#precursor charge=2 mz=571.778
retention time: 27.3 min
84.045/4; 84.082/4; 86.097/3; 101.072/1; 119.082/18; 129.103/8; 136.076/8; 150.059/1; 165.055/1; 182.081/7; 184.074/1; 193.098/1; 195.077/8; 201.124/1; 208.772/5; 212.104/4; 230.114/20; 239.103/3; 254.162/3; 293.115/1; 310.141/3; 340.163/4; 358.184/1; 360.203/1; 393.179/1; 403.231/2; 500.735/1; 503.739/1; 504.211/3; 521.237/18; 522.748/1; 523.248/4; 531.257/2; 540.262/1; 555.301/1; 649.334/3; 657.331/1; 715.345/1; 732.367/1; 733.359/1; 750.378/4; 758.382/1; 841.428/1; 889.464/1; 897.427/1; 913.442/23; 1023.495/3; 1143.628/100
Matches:
* TQYTKPNQY: firm, 99%
Mods: none; Molecular formula: C51H75N13O17; Calculated mass: 1141.5404 Da; Bonds covered: 6 of 8; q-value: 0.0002; Source protein: Centromere protein N (CENPN, Q96H22); Species: Homo sapiens
Peaks accounted for: y1 (182.081) | y2 (310.141) | y4 (521.237) | y5 (649.334) | y6 (750.378) | y7 (913.442) | b2 (230.114) | b3 (393.179) | y2-NH3 (293.115) | y4-NH3 (504.211) | y6-H2O (732.367) | y6-NH3 (733.359) | y8-H2O (1023.495) | b2-H2O (212.104) | int(PNQ) (340.163) | immonium Q-NH3 (84.045) | immonium K-NH3 (84.082) | immonium Q (101.072) | immonium Y (136.076)

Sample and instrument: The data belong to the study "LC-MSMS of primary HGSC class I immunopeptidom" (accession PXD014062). Species: Homo sapiens. Sample conditions: material: ovarian tumor tissue; clinical group: high-grade serous ovarian carcinoma; extract: MHC class I immunoprecipitated peptides (W6/32). Keep in mind that nobody digested this sample with a protease before measuring it. The instrument used was Q Exactive HF.